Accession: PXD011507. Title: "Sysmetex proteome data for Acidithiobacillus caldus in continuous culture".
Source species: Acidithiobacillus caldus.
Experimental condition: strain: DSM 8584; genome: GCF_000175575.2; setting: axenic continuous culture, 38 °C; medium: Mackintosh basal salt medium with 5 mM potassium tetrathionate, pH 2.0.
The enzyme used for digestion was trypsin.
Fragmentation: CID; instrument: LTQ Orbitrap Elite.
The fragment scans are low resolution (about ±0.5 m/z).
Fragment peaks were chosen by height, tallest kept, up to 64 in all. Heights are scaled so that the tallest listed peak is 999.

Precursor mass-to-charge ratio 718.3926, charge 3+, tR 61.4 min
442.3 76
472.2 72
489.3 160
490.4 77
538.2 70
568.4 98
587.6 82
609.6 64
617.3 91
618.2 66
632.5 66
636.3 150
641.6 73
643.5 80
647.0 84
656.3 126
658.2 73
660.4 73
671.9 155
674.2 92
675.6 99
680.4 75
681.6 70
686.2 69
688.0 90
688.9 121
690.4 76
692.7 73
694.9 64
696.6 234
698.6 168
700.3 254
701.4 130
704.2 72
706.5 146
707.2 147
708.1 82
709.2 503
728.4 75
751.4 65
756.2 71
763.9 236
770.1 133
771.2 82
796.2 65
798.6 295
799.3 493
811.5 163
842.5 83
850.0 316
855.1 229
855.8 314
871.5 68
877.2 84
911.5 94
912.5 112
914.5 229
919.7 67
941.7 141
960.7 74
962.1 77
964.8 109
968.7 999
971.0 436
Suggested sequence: VLLETAALAPSAYNIQHWR
Conf.: almost certain
Other candidates: nothing close
Chemical formula: C99H153N27O27
Calculated mass: 2152.1429 Da
Error: +6.1 ppm
Matched intensity: 25%
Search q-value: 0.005
Taxon: Acidithiobacillus caldus
Precursor neutral mass: 2152.156 Da
Order not shown by the fragments: V1-L2, P10-R19
Fragment ions: [(636.3, "y10^2+"), (671.9, "y11^2+"), (728.4, "y12^2+"), (763.9, "y13^2+"), (799.3, "y14^2+"), (850.0, "y15^2+"), (914.5, "y16^2+"), (971.0, "y17^2+"), (811.5, "b8"), (680.4, "b7-H2O")]